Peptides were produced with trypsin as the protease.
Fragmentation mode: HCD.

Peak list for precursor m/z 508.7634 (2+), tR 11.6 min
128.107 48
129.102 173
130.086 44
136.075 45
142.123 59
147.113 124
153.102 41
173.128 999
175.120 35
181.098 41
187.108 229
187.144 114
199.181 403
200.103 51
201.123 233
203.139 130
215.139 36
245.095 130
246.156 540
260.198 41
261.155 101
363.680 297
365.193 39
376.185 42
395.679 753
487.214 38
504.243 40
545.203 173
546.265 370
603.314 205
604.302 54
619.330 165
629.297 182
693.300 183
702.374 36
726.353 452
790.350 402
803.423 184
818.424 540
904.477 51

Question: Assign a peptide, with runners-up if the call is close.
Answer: LLPM[Oxidation]GQDAR - 0.99

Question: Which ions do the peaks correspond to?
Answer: 175.120: y1 | 246.156: y2 | 546.265: y5 | 693.300: y6 | 790.350: y7 | 395.679: y7²⁺ | 629.297: y6-CH4SO | 726.353: y7-CH4SO | 363.680: y7-CH4SO²⁺ | 199.181: a2 | 545.203: internal PM[Oxidation]GQD

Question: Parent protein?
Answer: Magnesium-transporting ATPase, P-type 1 (mgtA1, Q180M4), residues 461 to 469.

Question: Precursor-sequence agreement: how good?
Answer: Expected m/z 508.7633; deviation +0.2 ppm.

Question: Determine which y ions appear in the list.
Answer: y1, y2, y5, y6 and y7.

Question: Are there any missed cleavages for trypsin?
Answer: No site was missed.